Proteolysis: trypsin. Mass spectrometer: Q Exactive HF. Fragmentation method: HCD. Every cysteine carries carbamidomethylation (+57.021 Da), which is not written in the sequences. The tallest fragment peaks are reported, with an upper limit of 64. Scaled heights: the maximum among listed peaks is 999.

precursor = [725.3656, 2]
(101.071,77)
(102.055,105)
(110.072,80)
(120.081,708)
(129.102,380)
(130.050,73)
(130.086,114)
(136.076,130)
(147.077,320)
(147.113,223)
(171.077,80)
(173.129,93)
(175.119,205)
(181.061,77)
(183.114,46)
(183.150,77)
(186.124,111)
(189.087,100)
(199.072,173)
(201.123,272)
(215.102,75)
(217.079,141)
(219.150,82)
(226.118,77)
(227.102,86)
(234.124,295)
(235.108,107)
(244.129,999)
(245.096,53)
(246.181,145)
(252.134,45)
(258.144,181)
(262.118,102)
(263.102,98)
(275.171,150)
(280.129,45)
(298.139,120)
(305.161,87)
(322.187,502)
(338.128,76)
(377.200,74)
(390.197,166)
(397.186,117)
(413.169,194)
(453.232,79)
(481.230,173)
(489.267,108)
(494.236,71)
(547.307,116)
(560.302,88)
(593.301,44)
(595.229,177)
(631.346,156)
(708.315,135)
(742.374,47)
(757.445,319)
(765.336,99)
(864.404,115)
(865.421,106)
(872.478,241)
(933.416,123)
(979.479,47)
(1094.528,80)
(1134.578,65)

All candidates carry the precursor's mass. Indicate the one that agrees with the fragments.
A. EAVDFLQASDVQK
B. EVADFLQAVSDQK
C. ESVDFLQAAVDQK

C.

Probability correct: 0.99
Peaks accounted for: y1 (147.113), y2 (275.171), y3 (390.197), y4 (489.267), y5 (560.302), y6 (631.346), y8 (872.478), y10 (1134.578), b2 (217.079), y1-H2O (129.102), y1-NH3 (130.086), y2-NH3 (258.144), y7-NH3 (742.374), b2-H2O (199.072), b3-H2O (298.139), b4-H2O (413.169), a1 (102.055), a2 (189.087), Q immonium (101.071), F immonium (120.081)